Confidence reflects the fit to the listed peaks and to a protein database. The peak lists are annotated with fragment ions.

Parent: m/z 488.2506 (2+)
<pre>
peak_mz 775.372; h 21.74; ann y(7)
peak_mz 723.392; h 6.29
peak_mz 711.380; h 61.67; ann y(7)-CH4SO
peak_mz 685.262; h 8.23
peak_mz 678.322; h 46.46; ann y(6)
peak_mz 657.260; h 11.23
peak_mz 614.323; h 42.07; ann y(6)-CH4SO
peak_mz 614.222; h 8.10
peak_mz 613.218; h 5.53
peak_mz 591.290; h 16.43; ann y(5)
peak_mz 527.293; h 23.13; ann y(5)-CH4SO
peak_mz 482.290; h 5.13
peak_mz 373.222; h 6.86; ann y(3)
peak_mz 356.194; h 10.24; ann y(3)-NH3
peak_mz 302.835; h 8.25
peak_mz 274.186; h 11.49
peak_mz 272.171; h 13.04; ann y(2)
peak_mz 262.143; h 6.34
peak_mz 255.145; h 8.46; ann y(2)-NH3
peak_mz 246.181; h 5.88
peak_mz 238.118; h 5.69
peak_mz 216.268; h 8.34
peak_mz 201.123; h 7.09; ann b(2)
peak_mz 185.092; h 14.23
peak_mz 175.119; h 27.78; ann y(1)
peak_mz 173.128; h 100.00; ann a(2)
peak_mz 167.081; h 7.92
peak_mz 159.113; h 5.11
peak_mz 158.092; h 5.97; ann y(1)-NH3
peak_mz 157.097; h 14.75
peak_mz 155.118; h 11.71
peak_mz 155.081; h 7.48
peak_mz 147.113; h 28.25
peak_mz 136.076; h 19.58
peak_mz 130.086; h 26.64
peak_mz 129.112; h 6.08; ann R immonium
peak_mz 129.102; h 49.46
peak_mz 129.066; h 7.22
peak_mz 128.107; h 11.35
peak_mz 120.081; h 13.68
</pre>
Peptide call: TVPSAM[Oxidation]TPR
Probability: 99%
PTMs: oxidation on M6 | Formula: C40H70N12O14S | Calculated mass: 974.4855 Da | Bond coverage: 6 of 8 | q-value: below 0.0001 | Organism: Proteus mirabilis | Order not shown by the fragments: T1-V2, A5-M6

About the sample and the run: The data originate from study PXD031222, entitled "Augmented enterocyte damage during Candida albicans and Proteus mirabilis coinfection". Species listed for the study: Candida albicans and Proteus mirabilis HI4320. The proteins were cleaved with trypsin. Which instrument? Q Exactive HF.